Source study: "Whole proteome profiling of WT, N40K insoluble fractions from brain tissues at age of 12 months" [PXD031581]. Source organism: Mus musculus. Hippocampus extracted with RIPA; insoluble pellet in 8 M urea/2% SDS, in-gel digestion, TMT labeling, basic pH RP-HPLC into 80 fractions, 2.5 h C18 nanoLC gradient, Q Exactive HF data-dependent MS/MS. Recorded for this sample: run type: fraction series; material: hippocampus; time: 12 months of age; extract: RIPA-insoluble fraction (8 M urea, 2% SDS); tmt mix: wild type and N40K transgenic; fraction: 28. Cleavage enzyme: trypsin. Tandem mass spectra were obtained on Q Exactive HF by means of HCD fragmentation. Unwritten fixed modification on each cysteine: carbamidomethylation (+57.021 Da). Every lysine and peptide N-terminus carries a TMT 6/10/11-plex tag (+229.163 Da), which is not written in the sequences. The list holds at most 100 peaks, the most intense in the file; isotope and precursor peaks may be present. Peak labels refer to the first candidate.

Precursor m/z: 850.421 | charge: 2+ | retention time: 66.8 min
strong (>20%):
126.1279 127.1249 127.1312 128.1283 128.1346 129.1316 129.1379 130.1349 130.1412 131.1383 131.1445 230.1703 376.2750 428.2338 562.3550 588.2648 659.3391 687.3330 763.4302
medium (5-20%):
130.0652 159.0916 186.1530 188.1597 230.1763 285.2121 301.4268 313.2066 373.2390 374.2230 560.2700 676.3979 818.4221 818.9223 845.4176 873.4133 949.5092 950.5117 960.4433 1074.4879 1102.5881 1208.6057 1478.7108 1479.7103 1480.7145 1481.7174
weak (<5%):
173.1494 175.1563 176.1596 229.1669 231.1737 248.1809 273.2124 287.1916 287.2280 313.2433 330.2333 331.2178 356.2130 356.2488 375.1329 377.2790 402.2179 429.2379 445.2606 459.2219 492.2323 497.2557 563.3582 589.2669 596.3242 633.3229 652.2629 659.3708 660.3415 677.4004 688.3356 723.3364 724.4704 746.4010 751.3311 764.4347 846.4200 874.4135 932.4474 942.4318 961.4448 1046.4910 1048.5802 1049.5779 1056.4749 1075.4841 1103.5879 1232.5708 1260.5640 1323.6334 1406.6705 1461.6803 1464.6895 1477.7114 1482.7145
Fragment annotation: 376.2750 y1 +K, 562.3550 y2 +W, 676.3979 y3 +N, 763.4302 y4 +S, 949.5092 y5 +W, 1048.5802 y6 +V, 1208.6057 y7 +C, 1323.6334 y8 +D, 492.2323 b2 +M[+15.9949]D, 652.2629 b3 +C, 751.3311 b4 +V, 659.3708 y3-NH3, 746.4010 y4-NH3, 428.2338 b2-CH4SO, 588.2648 b3-CH4SO, 687.3330 b4-CH4SO, 873.4133 b5-CH4SO, 960.4433 b6-CH4SO, 1074.4879 b7-CH4SO, 1260.5640 b8-CH4SO, 723.3364 a4, 818.4221 precursor-CH4SO++, 375.1329 int. DCV, 159.0916 W immonium, 230.1703 whole tag, 126.1279 reporter, 127.1249 reporter, 127.1312 reporter, 128.1283 reporter, 128.1346 reporter, 129.1316 reporter, 129.1379 reporter, 130.1349 reporter, 130.1412 reporter, 131.1383 reporter, 131.1445 reporter, 231.1737 whole tag 13C, 377.2790 y1 13C, 429.2379 b2-CH4SO 13C, 563.3582 y2 13C, 589.2669 b3-CH4SO 13C, 677.4004 y3 13C, 688.3356 b4-CH4SO 13C, 764.4347 y4 13C, 818.9223 precursor-CH4SO++ 13C, 874.4135 b5-CH4SO 13C, 950.5117 y5 13C, 961.4448 b6-CH4SO 13C, 1049.5779 y6 13C, 1075.4841 b7-CH4SO 13C
Match: M[+15.9949]DCVWSNWK (confident, 99%)
Chemical formula: C70[13C]8H116N16[15N]2O20S2; Monoisotopic mass: 1698.8264 Da; Bond coverage: 8 of 8; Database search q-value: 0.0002; From protein: Reticulon (Rtn1, A3QM89); Location: 55-63; Organism: Mus musculus; Measured neutral mass: 1698.827 Da